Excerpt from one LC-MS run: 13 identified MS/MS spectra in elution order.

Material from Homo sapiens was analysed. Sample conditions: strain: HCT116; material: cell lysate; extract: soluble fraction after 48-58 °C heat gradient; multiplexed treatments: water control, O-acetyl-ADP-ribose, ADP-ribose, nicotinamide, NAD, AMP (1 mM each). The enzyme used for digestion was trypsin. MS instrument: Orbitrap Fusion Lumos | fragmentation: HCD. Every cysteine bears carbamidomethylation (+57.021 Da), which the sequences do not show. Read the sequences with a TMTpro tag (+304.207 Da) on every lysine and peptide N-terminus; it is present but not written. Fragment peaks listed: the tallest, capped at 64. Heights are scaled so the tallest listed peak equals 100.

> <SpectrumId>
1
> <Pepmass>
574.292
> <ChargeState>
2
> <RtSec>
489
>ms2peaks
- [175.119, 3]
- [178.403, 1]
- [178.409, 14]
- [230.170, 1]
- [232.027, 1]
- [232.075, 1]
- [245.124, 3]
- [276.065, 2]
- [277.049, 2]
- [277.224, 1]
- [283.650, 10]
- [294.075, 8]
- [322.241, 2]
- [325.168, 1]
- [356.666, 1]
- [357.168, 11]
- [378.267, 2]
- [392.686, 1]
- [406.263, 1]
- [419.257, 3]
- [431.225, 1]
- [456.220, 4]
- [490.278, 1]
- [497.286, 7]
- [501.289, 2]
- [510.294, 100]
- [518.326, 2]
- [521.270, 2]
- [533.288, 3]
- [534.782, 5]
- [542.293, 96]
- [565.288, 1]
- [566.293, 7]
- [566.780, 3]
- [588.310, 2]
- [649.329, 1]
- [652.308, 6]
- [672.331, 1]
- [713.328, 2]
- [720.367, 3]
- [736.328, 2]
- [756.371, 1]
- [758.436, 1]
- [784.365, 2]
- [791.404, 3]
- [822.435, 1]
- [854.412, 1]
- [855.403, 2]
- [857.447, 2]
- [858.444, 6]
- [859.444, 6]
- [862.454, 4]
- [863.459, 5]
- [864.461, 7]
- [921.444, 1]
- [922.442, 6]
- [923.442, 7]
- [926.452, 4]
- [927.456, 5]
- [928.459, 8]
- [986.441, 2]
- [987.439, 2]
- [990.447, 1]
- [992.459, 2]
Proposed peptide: TM[+15.9949]M[+15.9949]SVSR
P(correct): 90%
Alternatives: none
Modified residues: oxidation on M2 and oxidation on M3
Share of listed intensity explained: 27%
Bonds covered: 2 of 6
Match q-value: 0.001
Peak annotations:
y1: 175.119
y2-17: 245.124
a1: 378.267
b1: 406.263
y4-17: 431.225
precursor-64(2+): 542.293
precursor-18(2+): 565.288
a3: 672.331
b5-64: 822.435

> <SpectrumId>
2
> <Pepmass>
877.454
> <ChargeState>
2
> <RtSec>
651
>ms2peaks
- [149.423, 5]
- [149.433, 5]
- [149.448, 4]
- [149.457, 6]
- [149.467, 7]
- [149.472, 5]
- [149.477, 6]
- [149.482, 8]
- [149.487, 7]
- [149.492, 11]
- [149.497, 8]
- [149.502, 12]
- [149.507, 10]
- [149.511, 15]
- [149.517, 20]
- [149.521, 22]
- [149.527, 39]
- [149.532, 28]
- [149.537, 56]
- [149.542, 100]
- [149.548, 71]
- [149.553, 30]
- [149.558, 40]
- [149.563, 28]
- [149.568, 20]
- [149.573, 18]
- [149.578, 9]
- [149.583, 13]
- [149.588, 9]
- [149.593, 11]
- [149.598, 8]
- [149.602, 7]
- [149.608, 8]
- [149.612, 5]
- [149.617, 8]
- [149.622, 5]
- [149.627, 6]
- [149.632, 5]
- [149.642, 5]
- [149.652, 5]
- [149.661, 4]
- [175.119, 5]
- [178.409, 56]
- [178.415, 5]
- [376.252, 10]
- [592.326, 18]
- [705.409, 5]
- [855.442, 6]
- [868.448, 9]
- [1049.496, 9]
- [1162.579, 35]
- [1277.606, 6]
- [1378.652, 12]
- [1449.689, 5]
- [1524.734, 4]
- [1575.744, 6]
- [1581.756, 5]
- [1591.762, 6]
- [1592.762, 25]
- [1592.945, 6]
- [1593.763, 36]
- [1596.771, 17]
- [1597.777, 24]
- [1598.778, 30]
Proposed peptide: ATDLGGTSQAGTSQR
P(correct): 90%
Alternatives: none
Modified residues: only the fixed ones
Share of listed intensity explained: 11%
Bonds covered: 5 of 14
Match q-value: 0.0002
Peak annotations:
y1: 175.119
b1: 376.252
b3: 592.326
b4: 705.409
precursor-18(2+): 868.448
y11: 1049.496
y12: 1162.579
y13: 1277.606
y14: 1378.652

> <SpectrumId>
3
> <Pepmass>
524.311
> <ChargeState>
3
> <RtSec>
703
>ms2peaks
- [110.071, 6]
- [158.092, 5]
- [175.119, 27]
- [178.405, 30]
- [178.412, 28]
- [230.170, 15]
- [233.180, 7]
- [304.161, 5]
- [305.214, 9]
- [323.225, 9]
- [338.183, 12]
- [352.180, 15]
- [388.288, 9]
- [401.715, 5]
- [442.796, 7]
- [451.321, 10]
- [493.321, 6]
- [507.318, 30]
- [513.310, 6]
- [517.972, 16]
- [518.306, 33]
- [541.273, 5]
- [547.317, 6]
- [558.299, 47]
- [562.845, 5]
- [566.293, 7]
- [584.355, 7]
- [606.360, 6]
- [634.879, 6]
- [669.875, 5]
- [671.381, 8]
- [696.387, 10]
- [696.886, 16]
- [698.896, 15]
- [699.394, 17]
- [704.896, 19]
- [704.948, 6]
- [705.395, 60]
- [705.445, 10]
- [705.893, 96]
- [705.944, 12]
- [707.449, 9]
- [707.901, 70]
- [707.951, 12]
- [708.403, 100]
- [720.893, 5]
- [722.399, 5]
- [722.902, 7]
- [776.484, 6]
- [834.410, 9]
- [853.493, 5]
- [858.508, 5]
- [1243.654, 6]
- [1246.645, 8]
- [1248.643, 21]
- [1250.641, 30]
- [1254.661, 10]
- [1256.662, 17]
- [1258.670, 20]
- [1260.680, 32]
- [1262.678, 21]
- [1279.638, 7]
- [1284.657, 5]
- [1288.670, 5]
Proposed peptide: KFEPGTQR
P(correct): 99%
Alternatives: none
Modified residues: only the fixed ones
Share of listed intensity explained: 17%
Bonds covered: 6 of 7
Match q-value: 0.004
Peak annotations:
y1-17: 158.092
y1: 175.119
cleaved tag: 305.214
b2(2+): 442.796
b3(2+): 507.318
precursor-18(3+): 518.306
y5-17: 541.273
y5: 558.299
b5(2+): 584.355
b6(2+): 634.879
y7: 834.410

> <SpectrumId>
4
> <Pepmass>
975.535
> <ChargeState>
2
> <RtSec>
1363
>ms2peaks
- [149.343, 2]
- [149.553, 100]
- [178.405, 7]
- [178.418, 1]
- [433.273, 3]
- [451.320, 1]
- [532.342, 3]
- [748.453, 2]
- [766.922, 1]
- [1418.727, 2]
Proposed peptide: QVPICGDQPEAK
P(correct): 90%
Alternatives: none
Modified residues: only the fixed ones
Share of listed intensity explained: 10%
Bonds covered: 4 of 11
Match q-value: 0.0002
Peak annotations:
b1: 433.273
y1: 451.320
b2: 532.342
y4: 748.453
y10: 1418.727

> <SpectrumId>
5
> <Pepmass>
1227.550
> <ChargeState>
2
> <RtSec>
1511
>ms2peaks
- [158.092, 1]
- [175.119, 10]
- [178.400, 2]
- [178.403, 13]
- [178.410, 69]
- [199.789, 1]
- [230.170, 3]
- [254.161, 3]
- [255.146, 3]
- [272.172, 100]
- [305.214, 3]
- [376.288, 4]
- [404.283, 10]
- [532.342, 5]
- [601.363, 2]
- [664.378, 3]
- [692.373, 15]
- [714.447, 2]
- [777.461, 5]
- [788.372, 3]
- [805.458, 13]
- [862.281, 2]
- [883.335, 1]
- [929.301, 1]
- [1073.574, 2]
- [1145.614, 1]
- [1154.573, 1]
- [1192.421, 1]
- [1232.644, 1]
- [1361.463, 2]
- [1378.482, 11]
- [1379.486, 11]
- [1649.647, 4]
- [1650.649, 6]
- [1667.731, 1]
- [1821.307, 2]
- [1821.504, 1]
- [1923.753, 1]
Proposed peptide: VQCIPGNASCCDCGLADPR
P(correct): 90%
Alternatives: none
Modified residues: only the fixed ones
Share of listed intensity explained: 59%
Bonds covered: 8 of 18
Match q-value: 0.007
Peak annotations:
y1-17: 158.092
y1: 175.119
y2-18: 254.161
y2-17: 255.146
y2: 272.172
cleaved tag: 305.214
a1: 376.288
b1: 404.283
b2: 532.342
a3: 664.378
b3: 692.373
a4: 777.461
y7: 788.372
b4: 805.458
b7: 1073.574
y15: 1649.647
y15+i: 1650.649

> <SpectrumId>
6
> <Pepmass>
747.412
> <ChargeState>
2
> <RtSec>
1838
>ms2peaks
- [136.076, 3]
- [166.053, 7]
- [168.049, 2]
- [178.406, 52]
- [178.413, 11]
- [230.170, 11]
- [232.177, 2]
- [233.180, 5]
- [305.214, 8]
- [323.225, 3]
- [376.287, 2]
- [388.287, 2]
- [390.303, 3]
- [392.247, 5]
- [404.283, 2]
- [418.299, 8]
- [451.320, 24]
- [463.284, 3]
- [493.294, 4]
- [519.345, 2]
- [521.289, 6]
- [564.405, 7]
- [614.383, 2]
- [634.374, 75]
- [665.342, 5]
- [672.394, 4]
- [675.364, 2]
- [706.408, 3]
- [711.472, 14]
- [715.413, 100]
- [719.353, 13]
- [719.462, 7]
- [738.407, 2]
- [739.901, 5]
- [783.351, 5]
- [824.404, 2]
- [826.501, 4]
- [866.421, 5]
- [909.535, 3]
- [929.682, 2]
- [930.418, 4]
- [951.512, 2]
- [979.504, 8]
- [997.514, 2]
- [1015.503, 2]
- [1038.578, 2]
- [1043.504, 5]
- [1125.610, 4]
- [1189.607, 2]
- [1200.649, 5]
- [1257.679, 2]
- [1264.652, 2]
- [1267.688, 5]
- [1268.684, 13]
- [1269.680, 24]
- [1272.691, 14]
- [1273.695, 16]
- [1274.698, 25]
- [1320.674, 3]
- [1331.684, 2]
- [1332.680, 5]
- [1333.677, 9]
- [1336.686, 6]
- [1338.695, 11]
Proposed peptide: SEM[+15.9949]DFLK
P(correct): 90%
Alternatives: none
Modified residues: oxidation on M3
Share of listed intensity explained: 37%
Bonds covered: 6 of 6
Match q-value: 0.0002
Peak annotations:
cleaved tag: 305.214
b1: 392.247
y1: 451.320
a2: 493.294
b2: 521.289
y2: 564.405
y3: 711.472
precursor-64(2+): 715.413
b4-64: 719.353
precursor-18(2+): 738.407
b4: 783.351
y4: 826.501
b5-64: 866.421
y5-64: 909.535
b5: 930.418
b6-64: 979.504
a6: 1015.503
y6-64: 1038.578
b6: 1043.504

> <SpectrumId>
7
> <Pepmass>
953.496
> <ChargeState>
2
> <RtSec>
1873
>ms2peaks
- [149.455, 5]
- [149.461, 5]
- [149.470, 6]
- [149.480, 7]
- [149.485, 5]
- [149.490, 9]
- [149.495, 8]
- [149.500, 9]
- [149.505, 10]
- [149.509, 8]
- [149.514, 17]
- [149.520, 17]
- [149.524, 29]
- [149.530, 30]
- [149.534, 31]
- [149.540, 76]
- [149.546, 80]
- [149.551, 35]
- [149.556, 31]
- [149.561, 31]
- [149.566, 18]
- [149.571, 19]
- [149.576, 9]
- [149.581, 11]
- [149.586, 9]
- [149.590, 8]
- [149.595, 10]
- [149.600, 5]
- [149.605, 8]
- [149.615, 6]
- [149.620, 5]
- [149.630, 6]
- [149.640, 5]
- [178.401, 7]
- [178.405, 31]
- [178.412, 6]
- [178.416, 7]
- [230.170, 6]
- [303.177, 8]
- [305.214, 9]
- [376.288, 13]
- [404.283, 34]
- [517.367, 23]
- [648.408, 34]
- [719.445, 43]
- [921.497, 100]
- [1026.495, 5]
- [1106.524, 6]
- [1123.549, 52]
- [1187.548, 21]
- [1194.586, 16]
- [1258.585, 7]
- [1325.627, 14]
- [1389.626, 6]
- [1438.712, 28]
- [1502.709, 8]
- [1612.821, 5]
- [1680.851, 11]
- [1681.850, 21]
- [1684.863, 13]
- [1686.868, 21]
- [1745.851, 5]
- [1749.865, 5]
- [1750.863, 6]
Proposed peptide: VLMAPPSM[+15.9949]VNNEQR
P(correct): 90%
Alternatives: none
Modified residues: oxidation on M8
Share of listed intensity explained: 37%
Bonds covered: 5 of 13
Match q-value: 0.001
Peak annotations:
y2: 303.177
cleaved tag: 305.214
a1: 376.288
b1: 404.283
b2: 517.367
b3: 648.408
b4: 719.445
precursor-64(2+): 921.497
y9-64: 1026.495
y10-64: 1123.549
y10: 1187.548
y11-64: 1194.586
y11: 1258.585
y12-64: 1325.627
y12: 1389.626
y13-64: 1438.712
y13: 1502.709

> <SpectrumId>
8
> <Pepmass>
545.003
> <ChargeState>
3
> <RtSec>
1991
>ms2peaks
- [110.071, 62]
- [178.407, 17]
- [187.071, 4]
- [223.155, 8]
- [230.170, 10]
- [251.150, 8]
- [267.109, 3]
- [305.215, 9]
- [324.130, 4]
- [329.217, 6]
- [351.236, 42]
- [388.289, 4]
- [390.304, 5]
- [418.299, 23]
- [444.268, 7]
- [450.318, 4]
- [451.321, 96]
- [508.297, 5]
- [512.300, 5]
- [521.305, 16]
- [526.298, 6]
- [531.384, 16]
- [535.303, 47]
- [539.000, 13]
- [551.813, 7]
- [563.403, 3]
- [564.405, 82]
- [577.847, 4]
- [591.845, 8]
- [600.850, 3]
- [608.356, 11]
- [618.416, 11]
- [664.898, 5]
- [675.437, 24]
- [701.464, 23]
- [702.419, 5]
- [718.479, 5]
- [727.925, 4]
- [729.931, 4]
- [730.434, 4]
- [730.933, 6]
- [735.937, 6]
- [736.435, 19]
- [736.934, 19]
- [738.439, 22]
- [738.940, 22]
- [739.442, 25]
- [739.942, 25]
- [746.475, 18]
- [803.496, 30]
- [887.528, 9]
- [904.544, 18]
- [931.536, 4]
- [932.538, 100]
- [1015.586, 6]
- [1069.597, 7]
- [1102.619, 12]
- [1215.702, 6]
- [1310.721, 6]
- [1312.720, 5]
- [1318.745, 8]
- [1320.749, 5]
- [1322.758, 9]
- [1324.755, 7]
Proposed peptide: LLQADSHIK
P(correct): 90%
Alternatives: none
Modified residues: only the fixed ones
Share of listed intensity explained: 60%
Bonds covered: 5 of 8
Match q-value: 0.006
Peak annotations:
Imm-H: 110.071
int. AD: 187.071
int. HI-28: 223.155
int. HI: 251.150
cleaved tag: 305.215
y3(2+): 351.236
a1: 390.304
b1: 418.299
y1: 451.321
b7-18(2+): 526.298
b2: 531.384
b7(2+): 535.303
precursor-18(3+): 539.000
y7(2+): 551.813
y2: 564.405
b8(2+): 591.845
y8(2+): 608.356
y3: 701.464
a6: 904.544
b6: 932.538
b7: 1069.597
y7: 1102.619
y8: 1215.702

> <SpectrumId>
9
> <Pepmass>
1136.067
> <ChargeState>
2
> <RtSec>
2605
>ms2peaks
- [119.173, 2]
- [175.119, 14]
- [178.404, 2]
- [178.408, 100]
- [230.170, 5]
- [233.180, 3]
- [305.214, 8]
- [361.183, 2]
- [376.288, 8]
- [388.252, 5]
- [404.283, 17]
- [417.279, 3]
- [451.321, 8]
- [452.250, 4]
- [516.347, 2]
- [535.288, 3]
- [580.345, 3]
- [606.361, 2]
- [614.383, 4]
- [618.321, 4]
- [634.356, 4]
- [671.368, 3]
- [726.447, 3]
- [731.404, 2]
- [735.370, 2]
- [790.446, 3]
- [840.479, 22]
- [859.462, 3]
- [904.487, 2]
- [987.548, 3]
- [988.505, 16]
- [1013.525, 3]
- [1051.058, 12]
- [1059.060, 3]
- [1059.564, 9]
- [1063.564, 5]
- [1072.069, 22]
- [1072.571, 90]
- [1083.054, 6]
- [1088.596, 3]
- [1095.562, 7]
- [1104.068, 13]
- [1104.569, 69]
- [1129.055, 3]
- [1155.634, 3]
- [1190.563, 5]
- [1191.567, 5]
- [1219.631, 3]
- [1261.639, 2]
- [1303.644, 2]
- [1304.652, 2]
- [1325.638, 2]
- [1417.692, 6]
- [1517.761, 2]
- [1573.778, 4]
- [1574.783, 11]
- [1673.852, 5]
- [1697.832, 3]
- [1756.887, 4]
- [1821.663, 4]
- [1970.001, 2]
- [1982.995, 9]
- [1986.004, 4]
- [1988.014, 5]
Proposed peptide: M[+15.9949]M[+15.9949]VGVNISDEQLGSIADR
P(correct): 90%
Alternatives: none
Modified residues: oxidation on M1 and oxidation on M2
Share of listed intensity explained: 19%
Bonds covered: 11 of 17
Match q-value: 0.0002
Peak annotations:
y1: 175.119
cleaved tag: 305.214
y3: 361.183
b1: 452.250
b2-64: 535.288
y6: 618.321
b3-64: 634.356
y7: 731.404
b5-64: 790.446
y8: 859.462
b6-64: 904.487
y9: 988.505
b7-18: 1063.564
precursor-64(2+): 1104.068
y11: 1190.563
y11+i: 1191.567
b9-64: 1219.631
y12: 1303.644
y12+i: 1304.652
y13: 1417.692
y15: 1573.778

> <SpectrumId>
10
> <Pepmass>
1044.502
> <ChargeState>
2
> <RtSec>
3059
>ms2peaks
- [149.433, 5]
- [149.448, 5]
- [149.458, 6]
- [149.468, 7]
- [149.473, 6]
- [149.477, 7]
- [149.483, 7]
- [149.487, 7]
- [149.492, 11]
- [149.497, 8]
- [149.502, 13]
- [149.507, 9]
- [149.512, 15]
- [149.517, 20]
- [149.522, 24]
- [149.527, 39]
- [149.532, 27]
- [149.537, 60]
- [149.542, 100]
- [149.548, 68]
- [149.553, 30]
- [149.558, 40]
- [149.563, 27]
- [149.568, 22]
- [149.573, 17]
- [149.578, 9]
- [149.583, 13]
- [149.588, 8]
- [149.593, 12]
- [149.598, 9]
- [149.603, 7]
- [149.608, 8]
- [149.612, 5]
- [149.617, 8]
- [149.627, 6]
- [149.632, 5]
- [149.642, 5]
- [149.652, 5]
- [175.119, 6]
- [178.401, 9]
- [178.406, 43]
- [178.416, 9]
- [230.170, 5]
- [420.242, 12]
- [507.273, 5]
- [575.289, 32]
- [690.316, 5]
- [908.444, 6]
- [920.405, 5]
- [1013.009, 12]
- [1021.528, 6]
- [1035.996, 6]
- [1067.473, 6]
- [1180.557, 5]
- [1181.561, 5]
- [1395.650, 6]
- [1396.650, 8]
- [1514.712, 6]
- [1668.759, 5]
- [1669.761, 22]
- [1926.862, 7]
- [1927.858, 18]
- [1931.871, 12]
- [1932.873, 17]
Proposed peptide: DSWSQLFTEDSQGQR
P(correct): 90%
Alternatives: none
Modified residues: only the fixed ones
Share of listed intensity explained: 12%
Bonds covered: 9 of 14
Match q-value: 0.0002
Peak annotations:
y1: 175.119
b1: 420.242
b2: 507.273
y5: 575.289
y6: 690.316
b5: 908.444
y8: 920.405
b6: 1021.528
precursor-17(2+): 1035.996
y9: 1067.473
y10: 1180.557
y10+i: 1181.561
y12: 1395.650
y12+i: 1396.650
y14: 1668.759

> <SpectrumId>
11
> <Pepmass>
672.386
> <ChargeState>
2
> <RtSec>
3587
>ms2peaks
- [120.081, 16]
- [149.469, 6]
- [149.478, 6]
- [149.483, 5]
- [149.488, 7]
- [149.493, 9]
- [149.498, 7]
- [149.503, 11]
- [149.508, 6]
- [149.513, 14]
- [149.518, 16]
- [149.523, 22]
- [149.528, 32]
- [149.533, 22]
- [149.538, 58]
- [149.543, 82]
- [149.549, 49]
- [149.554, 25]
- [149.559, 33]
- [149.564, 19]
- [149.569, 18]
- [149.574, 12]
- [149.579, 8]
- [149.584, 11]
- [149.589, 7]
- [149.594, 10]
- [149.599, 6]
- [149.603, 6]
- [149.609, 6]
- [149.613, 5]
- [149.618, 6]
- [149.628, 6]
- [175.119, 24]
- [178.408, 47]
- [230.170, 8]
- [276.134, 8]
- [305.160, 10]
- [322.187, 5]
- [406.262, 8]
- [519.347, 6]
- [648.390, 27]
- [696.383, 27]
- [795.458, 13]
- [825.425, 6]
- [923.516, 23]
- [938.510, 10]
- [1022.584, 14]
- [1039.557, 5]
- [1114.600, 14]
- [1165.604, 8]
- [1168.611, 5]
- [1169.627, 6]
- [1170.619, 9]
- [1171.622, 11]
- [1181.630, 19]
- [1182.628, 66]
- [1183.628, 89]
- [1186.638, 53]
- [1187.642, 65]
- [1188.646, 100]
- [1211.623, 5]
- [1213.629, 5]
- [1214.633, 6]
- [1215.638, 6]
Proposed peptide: TLEFQVFR
P(correct): 99%
Alternatives: none
Modified residues: only the fixed ones
Share of listed intensity explained: 15%
Bonds covered: 7 of 7
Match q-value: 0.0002
Peak annotations:
Imm-F: 120.081
y1: 175.119
y2-17: 305.160
y2: 322.187
b1: 406.262
b2: 519.347
b3: 648.390
y5: 696.383
b4: 795.458
y6: 825.425
b5: 923.516
y7: 938.510
b6: 1022.584

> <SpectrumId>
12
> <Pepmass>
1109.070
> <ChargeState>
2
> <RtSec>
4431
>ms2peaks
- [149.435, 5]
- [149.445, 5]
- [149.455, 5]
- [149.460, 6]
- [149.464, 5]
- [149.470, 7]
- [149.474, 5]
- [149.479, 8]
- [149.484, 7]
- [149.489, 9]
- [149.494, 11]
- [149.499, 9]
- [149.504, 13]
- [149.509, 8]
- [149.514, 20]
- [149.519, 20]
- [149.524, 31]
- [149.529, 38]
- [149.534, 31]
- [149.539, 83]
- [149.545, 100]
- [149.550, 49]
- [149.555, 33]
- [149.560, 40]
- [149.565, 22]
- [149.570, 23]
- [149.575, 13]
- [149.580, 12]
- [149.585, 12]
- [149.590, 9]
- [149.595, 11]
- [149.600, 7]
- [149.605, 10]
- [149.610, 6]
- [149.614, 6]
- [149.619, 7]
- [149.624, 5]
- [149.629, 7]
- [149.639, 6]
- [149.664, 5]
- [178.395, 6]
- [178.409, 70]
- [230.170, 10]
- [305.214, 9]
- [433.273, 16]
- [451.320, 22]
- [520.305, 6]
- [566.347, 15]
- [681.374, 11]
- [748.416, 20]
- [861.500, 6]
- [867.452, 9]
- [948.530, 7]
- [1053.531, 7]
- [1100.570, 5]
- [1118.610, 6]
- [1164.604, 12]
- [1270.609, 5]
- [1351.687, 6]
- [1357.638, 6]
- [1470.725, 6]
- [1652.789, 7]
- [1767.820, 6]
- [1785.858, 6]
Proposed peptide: QSLDLSSEWWDDK
P(correct): 90%
Alternatives: none
Modified residues: only the fixed ones
Share of listed intensity explained: 14%
Bonds covered: 10 of 12
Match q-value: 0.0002
Peak annotations:
cleaved tag: 305.214
b1: 433.273
y1: 451.320
b2: 520.305
y2: 566.347
y3: 681.374
b4: 748.416
b5: 861.500
y4: 867.452
b6: 948.530
y5: 1053.531
b8: 1164.604

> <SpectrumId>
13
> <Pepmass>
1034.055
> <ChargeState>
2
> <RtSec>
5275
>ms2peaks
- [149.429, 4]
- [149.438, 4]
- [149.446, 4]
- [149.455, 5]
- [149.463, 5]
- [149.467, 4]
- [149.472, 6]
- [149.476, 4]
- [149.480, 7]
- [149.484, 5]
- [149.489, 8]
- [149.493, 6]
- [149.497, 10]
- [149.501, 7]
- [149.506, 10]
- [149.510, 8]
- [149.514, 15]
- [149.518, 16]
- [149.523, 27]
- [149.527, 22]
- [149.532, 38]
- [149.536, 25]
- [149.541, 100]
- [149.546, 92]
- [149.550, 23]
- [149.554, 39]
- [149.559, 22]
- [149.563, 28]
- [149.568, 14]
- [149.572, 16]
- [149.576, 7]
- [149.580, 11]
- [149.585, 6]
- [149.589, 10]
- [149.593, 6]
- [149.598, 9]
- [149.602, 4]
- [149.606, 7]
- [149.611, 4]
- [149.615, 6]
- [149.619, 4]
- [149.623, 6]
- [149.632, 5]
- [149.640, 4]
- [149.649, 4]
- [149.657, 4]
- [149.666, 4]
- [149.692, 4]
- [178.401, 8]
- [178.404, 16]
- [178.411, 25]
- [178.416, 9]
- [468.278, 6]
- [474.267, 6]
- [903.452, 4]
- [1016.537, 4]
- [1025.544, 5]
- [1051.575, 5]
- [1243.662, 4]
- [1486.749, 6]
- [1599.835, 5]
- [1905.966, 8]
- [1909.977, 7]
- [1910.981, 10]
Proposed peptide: YINENLIVNTDELGR
P(correct): 90%
Alternatives: none
Modified residues: only the fixed ones
Share of listed intensity explained: 6%
Bonds covered: 6 of 14
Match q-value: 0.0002
Peak annotations:
b1: 468.278
y4: 474.267
y8: 903.452
y9: 1016.537
precursor-17(2+): 1025.544
b6: 1051.575
y11: 1243.662
y13: 1486.749
y14: 1599.835